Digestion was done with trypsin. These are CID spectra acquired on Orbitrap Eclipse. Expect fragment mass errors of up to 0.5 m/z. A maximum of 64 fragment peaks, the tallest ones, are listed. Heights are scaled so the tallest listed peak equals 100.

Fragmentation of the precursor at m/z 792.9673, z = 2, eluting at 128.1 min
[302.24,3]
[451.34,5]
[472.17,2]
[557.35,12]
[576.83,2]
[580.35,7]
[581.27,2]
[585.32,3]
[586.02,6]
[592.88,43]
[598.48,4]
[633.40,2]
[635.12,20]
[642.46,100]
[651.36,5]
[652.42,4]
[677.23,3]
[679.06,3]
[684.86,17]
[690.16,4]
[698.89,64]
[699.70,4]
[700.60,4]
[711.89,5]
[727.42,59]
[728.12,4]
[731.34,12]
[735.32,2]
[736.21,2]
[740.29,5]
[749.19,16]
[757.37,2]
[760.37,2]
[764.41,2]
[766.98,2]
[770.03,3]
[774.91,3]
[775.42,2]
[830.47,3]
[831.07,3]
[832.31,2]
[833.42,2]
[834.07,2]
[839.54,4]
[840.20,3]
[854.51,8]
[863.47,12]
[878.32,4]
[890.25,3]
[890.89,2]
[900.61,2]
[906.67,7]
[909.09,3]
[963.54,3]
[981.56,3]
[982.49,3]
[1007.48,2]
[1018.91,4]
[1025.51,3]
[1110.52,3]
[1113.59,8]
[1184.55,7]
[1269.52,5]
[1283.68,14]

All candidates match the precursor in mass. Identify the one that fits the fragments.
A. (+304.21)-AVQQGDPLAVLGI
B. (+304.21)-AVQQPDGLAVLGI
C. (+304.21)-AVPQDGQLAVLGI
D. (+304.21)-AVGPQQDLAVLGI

B, peptide (+304.21)-AVQQPDGLAVLGI.

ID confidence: 99%
What each peak is:
  302.24 y3
  472.17 y5
  642.46 y7
  731.34 b4
  757.37 y8
  854.51 y9
  1110.52 y11
  1113.59 b8
  1184.55 b9
  1283.68 b10